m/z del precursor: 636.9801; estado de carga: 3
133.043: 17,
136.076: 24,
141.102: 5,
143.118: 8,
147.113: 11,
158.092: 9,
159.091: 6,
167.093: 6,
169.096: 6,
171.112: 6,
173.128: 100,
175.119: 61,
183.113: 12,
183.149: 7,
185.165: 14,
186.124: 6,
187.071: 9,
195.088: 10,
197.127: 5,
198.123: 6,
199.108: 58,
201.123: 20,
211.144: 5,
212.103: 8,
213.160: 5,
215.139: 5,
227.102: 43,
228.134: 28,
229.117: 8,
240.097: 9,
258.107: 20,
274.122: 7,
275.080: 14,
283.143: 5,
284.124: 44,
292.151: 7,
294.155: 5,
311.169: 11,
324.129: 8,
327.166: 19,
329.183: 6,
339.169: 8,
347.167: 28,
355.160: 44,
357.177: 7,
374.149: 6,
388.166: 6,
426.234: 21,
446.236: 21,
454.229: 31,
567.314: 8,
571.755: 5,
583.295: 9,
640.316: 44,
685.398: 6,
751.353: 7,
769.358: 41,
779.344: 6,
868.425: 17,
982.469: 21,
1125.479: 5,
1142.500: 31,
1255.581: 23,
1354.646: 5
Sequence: SIPEGAVIC[+57.0215]NVEGHVGDR, 99%
Elemental formula: C79H129N25O28S
Theoretical neutral mass: 1907.9160 Da
Precursor error: +1.3 ppm
Matched intensity: 85%
Cleavages seen: 12 of 17
Precursor neutral mass: 1907.918 Da
Ion assignments:
| m/z | ion |
|---|---|
| 133.043 | immonium C(cam) |
| 143.118 | internal AV-CO |
| 158.092 | y1-NH3 |
| 167.093 | internal GH-CO |
| 171.112 | internal AV |
| 173.128 | a2 |
| 175.119 | y1 |
| 183.113 | b2-H2O |
| 183.149 | internal IP-CO |
| 185.165 | internal VI-CO |
| 187.071 | internal EG |
| 195.088 | internal GH |
| 199.108 | internal PE-CO |
| 201.123 | b2 |
| 211.144 | internal IP |
| 213.160 | internal VI |
| 227.102 | internal PE |
| 228.134 | internal GAV |
| 229.117 | internal VE |
| 240.097 | internal EGA-H2O |
| 258.107 | internal EGA |
| 274.122 | internal IC[+57.0215] |
| 275.080 | internal C[+57.0215]N |
| 283.143 | y5-H2O^2 |
| 284.124 | internal PEG |
| 292.151 | y5^2 |
| 294.155 | internal GHV |
| 324.129 | internal EGH |
| 347.167 | y3 |
| 355.160 | internal PEGA |
| 357.177 | internal EGAV |
| 374.149 | internal C[+57.0215]NV |
| 388.166 | internal IC[+57.0215]N |
| 446.236 | y4 |
| 454.229 | internal PEGAV |
| 567.314 | internal PEGAVI |
| 571.755 | y10^2 |
| 583.295 | y5 |
| 640.316 | y6 |
| 751.353 | y7-H2O |
| 769.358 | y7 |
| 868.425 | y8 |
| 982.469 | y9 |
| 1125.479 | y10-NH3 |
| 1142.500 | y10 |
| 1255.581 | y11 |
| 1354.646 | y12 |

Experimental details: Proteolysis was carried out with trypsin. The method of fragmentation was HCD.